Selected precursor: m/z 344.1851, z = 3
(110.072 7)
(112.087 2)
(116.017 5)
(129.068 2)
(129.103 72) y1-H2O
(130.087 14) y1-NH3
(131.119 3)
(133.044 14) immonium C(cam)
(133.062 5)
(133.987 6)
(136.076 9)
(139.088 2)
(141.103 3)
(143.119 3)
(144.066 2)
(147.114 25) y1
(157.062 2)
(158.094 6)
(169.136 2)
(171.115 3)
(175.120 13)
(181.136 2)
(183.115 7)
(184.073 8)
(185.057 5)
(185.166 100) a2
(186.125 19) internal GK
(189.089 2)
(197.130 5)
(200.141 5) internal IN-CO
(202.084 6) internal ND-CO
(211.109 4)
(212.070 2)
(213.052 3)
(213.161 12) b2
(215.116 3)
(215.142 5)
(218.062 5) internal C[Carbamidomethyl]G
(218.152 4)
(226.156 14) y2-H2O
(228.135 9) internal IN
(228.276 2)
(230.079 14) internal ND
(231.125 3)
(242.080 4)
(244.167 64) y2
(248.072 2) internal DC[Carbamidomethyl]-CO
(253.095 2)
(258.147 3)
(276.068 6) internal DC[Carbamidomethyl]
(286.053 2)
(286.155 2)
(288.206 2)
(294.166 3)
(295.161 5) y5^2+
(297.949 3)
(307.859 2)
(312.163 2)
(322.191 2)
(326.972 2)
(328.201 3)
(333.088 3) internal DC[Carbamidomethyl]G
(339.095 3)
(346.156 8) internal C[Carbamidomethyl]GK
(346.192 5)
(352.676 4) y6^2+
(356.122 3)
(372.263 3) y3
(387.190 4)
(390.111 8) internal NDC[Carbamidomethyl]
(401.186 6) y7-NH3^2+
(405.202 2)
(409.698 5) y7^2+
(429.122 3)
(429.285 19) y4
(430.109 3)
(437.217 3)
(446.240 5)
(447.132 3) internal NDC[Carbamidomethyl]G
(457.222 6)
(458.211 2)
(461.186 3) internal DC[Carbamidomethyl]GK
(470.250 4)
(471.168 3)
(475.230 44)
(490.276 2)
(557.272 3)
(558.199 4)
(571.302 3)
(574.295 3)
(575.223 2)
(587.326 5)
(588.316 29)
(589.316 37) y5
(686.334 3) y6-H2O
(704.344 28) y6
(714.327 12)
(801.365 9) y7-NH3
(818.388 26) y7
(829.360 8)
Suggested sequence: VINDC[Carbamidomethyl]GKPK, probability 99%
PTMs: carbamidomethylation on C5; Molecular formula: C43H75N13O14S; Calculated monoisotopic mass: 1029.5277 Da; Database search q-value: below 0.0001; Measured neutral mass: 1029.533 Da

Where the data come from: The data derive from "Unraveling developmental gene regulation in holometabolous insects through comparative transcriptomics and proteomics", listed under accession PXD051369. The sample material stems from Bombyx mori. The sample: material: whole animal; time: egg, freshly laid (white); stage: egg. Digestion enzyme: trypsin. How were the spectra acquired? On Orbitrap Exploris 480, using HCD.